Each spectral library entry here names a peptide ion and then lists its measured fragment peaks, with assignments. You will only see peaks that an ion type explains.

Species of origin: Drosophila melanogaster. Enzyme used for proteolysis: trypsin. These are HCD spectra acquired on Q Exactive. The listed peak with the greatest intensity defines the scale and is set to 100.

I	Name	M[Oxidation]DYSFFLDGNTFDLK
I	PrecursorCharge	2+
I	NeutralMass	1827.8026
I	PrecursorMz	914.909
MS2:
129.10|8.8 y(1)-H2O,
130.09|7.8 y(1)-NH3,
136.08|48.4 Imm-Y,
147.11|14.1 y(1),
199.07|25.3 b(2)-CH4SO,
235.11|7.7 internal-SF,
245.06|8.5 b(2)-H2O,
251.10|8.4 internal-YS,
260.20|33.6 y(2),
263.07|100.0 b(2),
362.13|39.7 b(3)-CH4SO,
364.15|9.1 internal-TFD,
375.22|21.1 y(3),
376.19|9.9 internal-FLD,
408.12|10.2 b(3)-H2O,
426.13|83.0 b(3),
495.15|23.1 b(4)-H2O,
513.16|14.9 b(4),
522.29|20.1 y(4),
623.34|22.7 y(5),
794.40|58.5 y(7),
909.43|51.3 y(8),
1022.51|51.5 y(9),
1169.58|52.9 y(10),
1316.65|27.2 y(11),
1403.68|34.3 y(12)
Match probability: 99%

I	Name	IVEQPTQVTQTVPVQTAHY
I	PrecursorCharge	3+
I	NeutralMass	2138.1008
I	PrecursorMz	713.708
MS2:
169.13|8.7 internal-VP-CO,
185.16|27.1 a(2),
197.13|8.4 internal-VP,
199.11|5.5 internal-PT,
201.12|4.8 internal-VT,
212.10|13.4 internal-TQ-H2O,
213.16|21.3 b(2),
230.11|10.4 internal-TQ,
240.10|12.0 internal-EQ-H2O,
258.11|8.9 internal-EQ,
309.15|9.0 internal-QPT-H2O,
319.14|30.8 y(2),
325.19|14.2 internal-PVQ,
327.17|16.9 internal-QPT,
342.20|7.9 b(3),
390.18|5.4 y(3),
408.21|11.1 y(7)²⁺,
426.23|20.4 internal-PTQV,
470.26|10.5 b(4),
491.23|7.5 y(4),
497.27|9.0 internal-PVQTA,
601.27|7.0 y(5)-H2O,
602.26|10.3 y(5)-NH3,
619.28|10.8 y(5),
634.33|22.0 internal-PVQTAH,
718.35|6.0 y(6),
778.41|5.2 b(7)-H2O,
796.42|10.3 b(7),
815.40|100.0 y(7),
895.49|10.5 b(8),
914.47|6.7 y(8),
1015.52|8.3 y(9),
1207.63|6.8 b(11)-H2O
Match probability: 99%

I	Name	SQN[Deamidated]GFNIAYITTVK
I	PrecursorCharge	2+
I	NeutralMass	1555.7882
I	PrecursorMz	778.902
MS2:
120.08|85.6 Imm-F,
129.10|15.1 y(1)-H2O,
130.09|14.4 y(1)-NH3,
136.08|36.7 Imm-Y,
147.11|25.2 y(1),
173.13|12.7 internal-TV-CO,
183.11|13.1 internal-TV-H2O,
187.14|9.7 internal-IT-CO,
198.09|11.2 b(2)-H2O,
199.07|19.0 b(2)-NH3,
200.14|10.6 internal-NI-CO,
201.12|10.9 internal-TV,
215.14|9.7 internal-IT,
216.10|70.7 b(2),
228.13|10.8 internal-NI,
235.11|8.8 internal-AY,
246.18|21.7 y(2),
262.12|11.5 internal-FN,
299.17|11.3 internal-NIA,
331.12|10.5 b(3),
347.23|25.7 y(3),
348.19|9.5 internal-IAY,
371.12|7.6 b(4)-NH3,
434.17|13.3 internal-N[Deamidated]GFN,
448.28|70.8 y(4),
462.24|12.1 internal-NIAY,
561.36|36.2 y(5),
632.23|8.2 b(6)-NH3,
724.42|45.8 y(6),
795.46|100.0 y(7),
908.55|33.3 y(8),
1022.59|33.7 y(9),
1169.66|10.9 y(10),
1226.68|16.7 y(11),
1341.70|59.1 y(12)
Match probability: 99%

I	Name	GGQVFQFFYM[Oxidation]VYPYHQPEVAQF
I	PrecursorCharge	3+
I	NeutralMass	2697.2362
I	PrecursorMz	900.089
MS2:
243.11|82.8 b(3),
276.13|100.0 y(2)-H2O,
277.12|46.8 y(2)-NH3,
294.15|18.3 y(2),
314.18|20.2 a(4),
326.17|12.6 internal-PEV,
342.18|37.1 b(4),
348.15|12.2 y(3)-NH3,
375.20|11.1 internal-QVF,
398.18|15.7 internal-PYH,
410.17|11.5 internal-YM[Oxidation]V,
423.20|18.2 internal-FQF,
461.25|10.4 a(5),
472.22|10.9 b(5)-NH3,
489.25|25.2 b(5),
492.22|8.1 internal-HQPE,
525.27|8.9 internal-PEVAQ,
526.24|58.0 internal-PYHQ,
600.28|12.6 b(6)-NH3,
617.30|11.5 b(6),
752.34|34.8 internal-PYHQPE,
764.37|12.1 b(7),
911.44|11.3 b(8),
1074.50|10.0 b(9),
1198.56|9.7 y(10)-NH3,
1215.58|29.2 y(10),
1221.53|13.5 b(10),
1320.61|11.0 b(11)
Match probability: 99%

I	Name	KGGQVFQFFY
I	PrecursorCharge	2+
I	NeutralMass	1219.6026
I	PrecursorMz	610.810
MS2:
101.07|6.4 Imm-Q,
120.08|100.0 Imm-F,
136.08|15.0 Imm-Y,
182.08|12.9 y(1),
186.12|6.1 b(2),
228.13|3.0 internal-QV,
267.15|5.9 internal-FF-CO,
276.13|5.1 internal-FQ,
295.14|1.8 internal-FF,
329.15|6.5 y(2),
342.18|1.9 internal-GGQV,
442.28|2.4 a(5),
470.27|7.6 b(5),
503.26|1.8 internal-QVFQ,
617.34|7.1 b(6),
728.37|2.8 b(7)-NH3,
745.40|9.8 b(7),
864.47|2.5 a(8),
875.44|2.6 b(8)-NH3,
892.47|10.1 b(8)
Match probability: 99%